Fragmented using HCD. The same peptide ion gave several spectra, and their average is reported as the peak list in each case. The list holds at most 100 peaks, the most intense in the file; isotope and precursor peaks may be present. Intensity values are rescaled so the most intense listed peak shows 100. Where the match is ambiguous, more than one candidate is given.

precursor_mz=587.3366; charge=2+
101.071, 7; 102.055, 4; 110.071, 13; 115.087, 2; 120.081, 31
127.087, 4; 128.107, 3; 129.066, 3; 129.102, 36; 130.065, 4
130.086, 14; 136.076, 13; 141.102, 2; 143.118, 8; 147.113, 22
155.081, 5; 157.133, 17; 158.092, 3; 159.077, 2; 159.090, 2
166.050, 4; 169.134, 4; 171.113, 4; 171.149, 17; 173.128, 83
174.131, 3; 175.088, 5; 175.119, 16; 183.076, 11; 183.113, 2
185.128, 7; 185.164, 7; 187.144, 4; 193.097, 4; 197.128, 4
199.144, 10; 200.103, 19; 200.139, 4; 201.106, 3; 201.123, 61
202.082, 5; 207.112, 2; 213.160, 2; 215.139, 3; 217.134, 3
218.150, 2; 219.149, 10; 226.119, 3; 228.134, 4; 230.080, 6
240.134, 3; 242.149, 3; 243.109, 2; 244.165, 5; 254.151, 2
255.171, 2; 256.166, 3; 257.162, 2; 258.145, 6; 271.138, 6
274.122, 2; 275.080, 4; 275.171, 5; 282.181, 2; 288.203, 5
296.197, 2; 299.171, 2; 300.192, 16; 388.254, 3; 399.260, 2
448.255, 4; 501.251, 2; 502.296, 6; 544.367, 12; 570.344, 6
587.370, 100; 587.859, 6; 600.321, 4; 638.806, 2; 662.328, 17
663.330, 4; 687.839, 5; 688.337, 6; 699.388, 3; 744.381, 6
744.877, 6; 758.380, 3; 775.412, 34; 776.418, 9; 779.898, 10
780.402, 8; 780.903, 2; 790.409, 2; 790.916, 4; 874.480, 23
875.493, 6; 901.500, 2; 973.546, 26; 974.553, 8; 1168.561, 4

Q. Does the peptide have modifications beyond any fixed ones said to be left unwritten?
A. Yes. The peptide carries the following: carbamidomethylation on C6.

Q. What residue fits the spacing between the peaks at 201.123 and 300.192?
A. Here the gap is 99.069, a match for valine (V) with its residue mass of 99.068.

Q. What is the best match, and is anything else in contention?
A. TVVVLC(+57.02)NLQK (prob. 0.99)

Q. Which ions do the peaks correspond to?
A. imm(Q) = 101.071, y1-H2O = 129.102, y1-NH3 = 130.086, y1 = 147.113, int. VV-CO = 171.149, a2 = 173.128, a2 isotope = 174.131, b2-H2O = 183.113, int. VL-CO = 185.164, int. VV = 199.144, int. NL-CO = 200.139, b2 = 201.123, int. VL = 213.160, int. NL = 228.134, int. LQ = 242.149, y2-H2O = 257.162, y2-NH3 = 258.145, int. LC(+57.02) = 274.122, int. C(+57.02)N = 275.080, y2 = 275.171, b3-H2O = 282.181, b3 = 300.192, y3 = 388.254, b4 = 399.260, int. LC(+57.02)NL = 501.251, y4 = 502.296, y5 = 662.328, y5 isotope = 663.330, y6-NH3 = 758.380, y6 = 775.412, y6 isotope = 776.418, y7 = 874.480, y7 isotope = 875.493, y8 = 973.546, y8 isotope = 974.553

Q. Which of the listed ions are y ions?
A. y1, y2, y3, y4, y5, y6, y7 and y8.

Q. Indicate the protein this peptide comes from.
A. tRNA-binding protein YgjH (ygjH, P42589), residues 62 to 71.